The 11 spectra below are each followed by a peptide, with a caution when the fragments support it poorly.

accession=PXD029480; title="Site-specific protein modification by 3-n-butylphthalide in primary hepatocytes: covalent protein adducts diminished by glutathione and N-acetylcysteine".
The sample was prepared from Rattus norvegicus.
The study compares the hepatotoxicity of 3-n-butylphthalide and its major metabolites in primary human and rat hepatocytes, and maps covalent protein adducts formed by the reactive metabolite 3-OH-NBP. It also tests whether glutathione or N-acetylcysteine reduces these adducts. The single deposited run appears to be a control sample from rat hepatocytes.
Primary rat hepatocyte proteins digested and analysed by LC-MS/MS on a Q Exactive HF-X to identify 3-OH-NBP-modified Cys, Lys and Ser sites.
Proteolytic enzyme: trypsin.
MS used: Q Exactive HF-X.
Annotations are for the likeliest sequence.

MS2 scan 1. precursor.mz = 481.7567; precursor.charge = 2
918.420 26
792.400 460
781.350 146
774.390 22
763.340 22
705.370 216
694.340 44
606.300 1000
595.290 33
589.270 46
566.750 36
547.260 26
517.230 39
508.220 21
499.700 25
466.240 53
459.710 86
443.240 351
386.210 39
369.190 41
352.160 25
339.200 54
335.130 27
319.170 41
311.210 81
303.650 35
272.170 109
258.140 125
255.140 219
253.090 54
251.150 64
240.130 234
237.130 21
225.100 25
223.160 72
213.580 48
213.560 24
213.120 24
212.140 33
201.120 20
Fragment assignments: b3-H2O 240.130, b3 258.140, y2 272.170, y5^2 303.650, b4-H2O 339.200, y3-NH3 369.190, y3 386.210, y4 443.240, y5-NH3 589.270, y5 606.300, y6 705.370, y7-H2O 774.390, y7 792.400
Interpretation: GLSVYGNPR, 0.99
Bond coverage: 6 of 8; Cleavage: one end was not made by the enzyme; Order not fixed by the main ion series: G1-L2, P8-R9

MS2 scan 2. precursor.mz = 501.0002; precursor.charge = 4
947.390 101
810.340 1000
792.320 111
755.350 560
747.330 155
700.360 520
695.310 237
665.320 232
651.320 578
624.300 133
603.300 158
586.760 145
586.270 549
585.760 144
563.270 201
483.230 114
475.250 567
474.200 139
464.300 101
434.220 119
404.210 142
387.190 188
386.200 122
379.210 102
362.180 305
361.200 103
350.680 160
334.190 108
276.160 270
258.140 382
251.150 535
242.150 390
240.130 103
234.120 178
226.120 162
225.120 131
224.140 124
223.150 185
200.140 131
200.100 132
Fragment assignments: b2-H2O 224.140, b2-NH3 225.120, internal-PQ 226.120, b2 242.150, internal-LH 251.150, y2-H2O 258.140, y2 276.160, y6^2 350.680, internal-QLH 379.210, y3-H2O 386.200, y3-NH3 387.190, y3 404.210, y4 475.250, internal-PDRN 483.230, y5 603.300, b11^2 651.320, internal-PDRNPD 695.310, y6 700.360, y13^2 755.350
Interpretation: LQLHPDRNPDDPQAQEK, 0.90
Bond coverage: 7 of 16; Cleavage: one end was not made by the enzyme; Order not fixed by the main ion series: L1-Q2, L3-H4, P5-D11, E16-K17

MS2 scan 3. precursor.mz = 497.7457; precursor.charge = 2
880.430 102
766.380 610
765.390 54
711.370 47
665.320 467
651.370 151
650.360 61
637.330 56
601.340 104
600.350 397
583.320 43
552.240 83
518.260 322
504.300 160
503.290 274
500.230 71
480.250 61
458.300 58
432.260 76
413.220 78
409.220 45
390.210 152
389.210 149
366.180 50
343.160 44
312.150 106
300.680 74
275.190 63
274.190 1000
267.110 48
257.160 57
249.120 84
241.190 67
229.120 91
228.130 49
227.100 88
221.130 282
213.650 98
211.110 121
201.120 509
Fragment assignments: b2-H2O 211.110, b2 229.120, y2-NH3 257.160, y2 274.190, y3 389.210, y4 518.260, y5 665.320, y6 766.380
Interpretation: EVTFEDVR, 0.99
Bond coverage: 5 of 7; Cleavage: one end was not made by the enzyme; Order not fixed by the main ion series: E1-V2, V7-R8

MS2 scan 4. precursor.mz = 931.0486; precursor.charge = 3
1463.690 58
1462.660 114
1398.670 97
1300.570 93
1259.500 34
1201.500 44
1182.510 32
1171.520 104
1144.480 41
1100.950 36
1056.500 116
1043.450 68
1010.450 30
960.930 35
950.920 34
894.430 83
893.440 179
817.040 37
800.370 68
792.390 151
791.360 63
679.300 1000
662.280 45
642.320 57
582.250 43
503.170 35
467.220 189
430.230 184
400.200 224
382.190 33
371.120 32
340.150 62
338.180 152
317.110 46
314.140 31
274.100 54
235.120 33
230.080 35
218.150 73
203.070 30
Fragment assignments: b3 274.100, internal-SDN 317.110, y2 338.180, y5^2 340.150, b4-H2O 371.120, y3 467.220, b5 503.170, y4 582.250, y5-NH3 662.280, y5 679.300, y6 792.390, y7 893.440, y15^2 950.920, y17^2 1043.450, y8 1056.500, y18^2 1100.950, y19^2 1144.480, y9 1171.520, y20^2 1201.500, y10 1300.570
Interpretation: DASDNSDGQNDENKEDYTIPDEYR selected as M+1, 0.99
Bond coverage: 15 of 23; Order not fixed by the main ion series: D1-S3, G8-Q9, N10-K14, Y23-R24

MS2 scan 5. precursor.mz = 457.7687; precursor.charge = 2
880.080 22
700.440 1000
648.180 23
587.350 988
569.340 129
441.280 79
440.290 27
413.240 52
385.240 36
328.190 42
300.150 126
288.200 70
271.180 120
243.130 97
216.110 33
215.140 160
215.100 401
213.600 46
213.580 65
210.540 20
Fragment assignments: b2 215.100, y2-NH3 271.180, y2 288.200, b3 328.190, internal-IEGL 413.240, y4-NH3 441.280, y5-H2O 569.340, y5 587.350, y6 700.440
Interpretation: DVIEGLIR, 0.65

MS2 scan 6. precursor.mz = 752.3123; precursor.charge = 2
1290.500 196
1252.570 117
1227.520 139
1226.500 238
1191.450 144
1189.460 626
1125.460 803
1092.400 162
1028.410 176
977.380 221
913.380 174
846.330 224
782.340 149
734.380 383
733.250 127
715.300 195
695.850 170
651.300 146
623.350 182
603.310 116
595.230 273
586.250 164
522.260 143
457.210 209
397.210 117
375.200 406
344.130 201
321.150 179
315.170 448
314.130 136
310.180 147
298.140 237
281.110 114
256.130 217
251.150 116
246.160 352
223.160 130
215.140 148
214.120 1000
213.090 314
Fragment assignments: b2 214.120, b3-NH3 298.140, y2 310.180, b3 315.170, internal-PDM 344.130, y3 457.210, y4 586.250, y9^2 595.230, y5-CH4SO 651.300, y5 715.300, internal-PDMMEE 733.250, y6-CH4SO 782.340, y6 846.330, y7-CH4SO 913.380, y7 977.380, y8-CH4SO 1028.410, y8 1092.400, y9-CH4SO 1125.460, y9 1189.460, y10-CH4SO 1226.500, y10 1290.500
Interpretation: NVTPDMMEEM(+15.99)YK, 0.99
Bond coverage: 9 of 11; Cleavage: one end was not made by the enzyme; Order not fixed by the main ion series: N1-V2, Y11-K12

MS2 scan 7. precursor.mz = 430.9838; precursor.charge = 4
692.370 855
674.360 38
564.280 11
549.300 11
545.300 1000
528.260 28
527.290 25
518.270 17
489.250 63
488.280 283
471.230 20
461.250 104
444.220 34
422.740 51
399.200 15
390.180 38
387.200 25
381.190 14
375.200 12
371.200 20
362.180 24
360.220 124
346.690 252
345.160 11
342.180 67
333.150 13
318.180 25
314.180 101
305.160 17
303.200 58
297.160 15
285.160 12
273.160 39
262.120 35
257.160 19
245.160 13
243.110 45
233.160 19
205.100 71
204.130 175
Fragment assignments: none
Interpretation: not identified

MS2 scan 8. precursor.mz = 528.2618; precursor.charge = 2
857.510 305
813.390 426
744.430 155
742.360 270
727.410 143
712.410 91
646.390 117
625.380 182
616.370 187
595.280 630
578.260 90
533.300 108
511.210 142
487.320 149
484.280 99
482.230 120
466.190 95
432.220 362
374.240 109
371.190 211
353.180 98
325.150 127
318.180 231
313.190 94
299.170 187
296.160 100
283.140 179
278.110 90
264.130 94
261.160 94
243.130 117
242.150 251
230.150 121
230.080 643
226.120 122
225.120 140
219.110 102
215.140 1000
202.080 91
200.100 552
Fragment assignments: a2 215.140, b2-H2O 225.120, b2 243.130, y2 261.160, b3-H2O 296.160, y3 318.180, y4 432.220, y5-NH3 578.260, y5 595.280, y6 742.360, y7 813.390
Interpretation: EIAFYNGNK, 0.99
Bond coverage: 6 of 8; Cleavage: one end was not made by the enzyme; Order not fixed by the main ion series: E1-I2, N8-K9

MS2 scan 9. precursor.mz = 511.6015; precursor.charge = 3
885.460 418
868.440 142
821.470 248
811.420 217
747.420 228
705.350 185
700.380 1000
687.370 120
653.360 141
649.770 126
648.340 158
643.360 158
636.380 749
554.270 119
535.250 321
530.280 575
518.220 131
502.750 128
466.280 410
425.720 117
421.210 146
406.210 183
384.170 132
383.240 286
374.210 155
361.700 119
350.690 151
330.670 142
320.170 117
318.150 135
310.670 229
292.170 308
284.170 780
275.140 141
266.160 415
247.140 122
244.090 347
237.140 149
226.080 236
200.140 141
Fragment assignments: y2-H2O 266.160, b2-NH3 275.140, y2 284.170, b2 292.170, internal-GIM(+15.99) 318.150, y6^2 350.690, y3 383.240, internal-M(+15.99)VH 384.170, y7-NH3^2 406.210, b3 421.210, y4-CH4SO 466.280, b4-NH3 518.220, y4 530.280, b4 535.250, y6-CH4SO 636.380, y5 643.360, b5 648.340, y6 700.380, b6 705.350, y7-NH3 811.420, y8-NH3 868.440, y8 885.460
Interpretation: YKENLGQGIM(+15.99)VHK, 0.99
Bond coverage: 10 of 12; Cleavage: one end was not made by the enzyme; Order not fixed by the main ion series: Y1-K2, H12-K13

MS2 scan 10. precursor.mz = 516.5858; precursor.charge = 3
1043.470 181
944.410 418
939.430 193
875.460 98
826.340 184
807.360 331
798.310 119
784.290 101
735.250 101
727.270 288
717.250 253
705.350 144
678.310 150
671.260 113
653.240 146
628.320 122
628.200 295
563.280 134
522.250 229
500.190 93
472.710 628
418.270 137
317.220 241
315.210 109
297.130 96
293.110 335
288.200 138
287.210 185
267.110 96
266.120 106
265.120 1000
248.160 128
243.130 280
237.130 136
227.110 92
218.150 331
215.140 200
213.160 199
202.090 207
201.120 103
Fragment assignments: y2-NH3 201.120, internal-LV 213.160, y2 218.150, a2 265.120, internal-HE 267.110, b2 293.110, y3 317.220, y8^2 472.710, y9^2 522.250, y5 563.280, y11^2 628.320, y6 678.310, y7 807.360, y8 944.410, y9 1043.470
Interpretation: YELVVHEDMDVAK, 0.99
Bond coverage: 8 of 12; Cleavage: one end was not made by the enzyme; Order not fixed by the main ion series: Y1-E2, L3-V4, M9-D10, A12-K13

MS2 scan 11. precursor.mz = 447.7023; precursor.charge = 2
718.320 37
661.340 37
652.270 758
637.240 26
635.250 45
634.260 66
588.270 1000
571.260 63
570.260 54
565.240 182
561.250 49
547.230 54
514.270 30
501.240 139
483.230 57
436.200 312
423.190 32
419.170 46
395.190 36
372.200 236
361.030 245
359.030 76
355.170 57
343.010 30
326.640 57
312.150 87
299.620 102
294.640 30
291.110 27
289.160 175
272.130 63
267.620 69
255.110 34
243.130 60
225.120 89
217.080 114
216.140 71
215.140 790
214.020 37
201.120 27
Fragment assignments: a2 215.140, internal-SE 217.080, b2-H2O 225.120, b2 243.130, y2-NH3 272.130, y2 289.160, y5-CH4SO^2 294.640, b3-H2O 312.150, y5^2 326.640, y3-CH4SO 372.200, y3-NH3 419.170, y3 436.200, y4-CH4SO 501.240, y4-H2O 547.230, y4 565.240, y5-CH4SO 588.270, y5-H2O 634.260, y5-NH3 635.250, y5 652.270
Interpretation: EISEM(+15.99)NR, 0.98
Bond coverage: 4 of 6; Cleavage: one end was not made by the enzyme; Order not fixed by the main ion series: E1-I2, N6-R7